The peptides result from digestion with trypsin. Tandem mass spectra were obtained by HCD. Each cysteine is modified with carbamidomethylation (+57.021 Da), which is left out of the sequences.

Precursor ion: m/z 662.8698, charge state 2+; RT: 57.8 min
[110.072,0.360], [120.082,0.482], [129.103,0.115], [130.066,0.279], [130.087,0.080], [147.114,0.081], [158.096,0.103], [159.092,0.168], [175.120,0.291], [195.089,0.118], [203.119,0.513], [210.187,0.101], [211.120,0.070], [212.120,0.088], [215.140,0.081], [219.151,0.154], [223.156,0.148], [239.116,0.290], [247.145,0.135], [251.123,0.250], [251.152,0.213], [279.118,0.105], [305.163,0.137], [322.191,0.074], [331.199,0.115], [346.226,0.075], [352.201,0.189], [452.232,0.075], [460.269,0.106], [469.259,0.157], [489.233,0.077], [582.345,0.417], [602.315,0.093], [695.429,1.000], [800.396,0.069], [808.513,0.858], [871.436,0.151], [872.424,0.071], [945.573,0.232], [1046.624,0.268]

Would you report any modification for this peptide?
No, nothing to report.

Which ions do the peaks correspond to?
110.072 [immonium H], 120.082 [immonium F], 158.096 [y1-NH3], 175.120 [y1], 211.120 [int(TH-CO)], 223.156 [int(HL-CO)], 239.116 [int(TH)], 251.123 [a2], 251.152 [int(HL)], 279.118 [b2], 305.163 [y2-NH3], 322.191 [y2], 352.201 [int(THL)], 452.232 [y3-NH3], 469.259 [y3], 582.345 [y4], 695.429 [y5], 808.513 [y6], 945.573 [y7], 1046.624 [y8]

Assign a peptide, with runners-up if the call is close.
- FMTHLILFFR 99%

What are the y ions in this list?
y1, y2, y3, y4, y5, y6, y7 and y8.

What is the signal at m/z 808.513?
For m/z 808.513, the assignment is y6: the last 6 residues (LILFFR), charge 1+.

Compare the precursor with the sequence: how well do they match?
The computed m/z is 662.8654; the error is therefore +6.7 ppm.

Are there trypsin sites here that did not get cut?
Missed cleavages: none.